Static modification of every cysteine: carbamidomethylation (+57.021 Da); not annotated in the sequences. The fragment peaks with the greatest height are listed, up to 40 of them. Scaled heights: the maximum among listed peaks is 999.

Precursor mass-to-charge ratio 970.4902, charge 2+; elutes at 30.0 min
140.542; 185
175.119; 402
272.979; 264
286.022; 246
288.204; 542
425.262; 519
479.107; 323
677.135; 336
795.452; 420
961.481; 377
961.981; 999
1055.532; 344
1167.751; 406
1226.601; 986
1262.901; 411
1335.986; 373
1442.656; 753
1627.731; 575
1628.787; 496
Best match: KALNATDGNMEAAVEHLR (high)
Share of listed intensity explained: 66%; Bond coverage: 8 of 17; Source protein: Elongation factor Ts (tsf, B0MDL8); Protein positions: 24-41; Protein's organism: Anaerostipes caccae; Neutral mass: 1938.966 Da; Stretches of unproven order: K1-L3, N4-A5, T6-D7, G8-N9, M10-E11, A12-E15
Interpreted peaks: 175.119 [y(1)], 288.204 [y(2)], 425.262 [y(3)], 795.452 [y(7)], 961.481 [precursor-18^2], 961.981 [precursor-17^2], 1055.532 [y(9)], 1226.601 [y(11)], 1442.656 [y(13)], 1627.731 [y(15)]

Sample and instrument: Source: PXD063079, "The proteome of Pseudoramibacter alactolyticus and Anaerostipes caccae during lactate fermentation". The study's record names Anaerostipes caccae and Pseudoramibacter alactolyticus. Sample details: material: cells; time: mid-exponential phase. Proteins were cut into peptides with trypsin. Data were collected with HCD fragmentation on Q Exactive.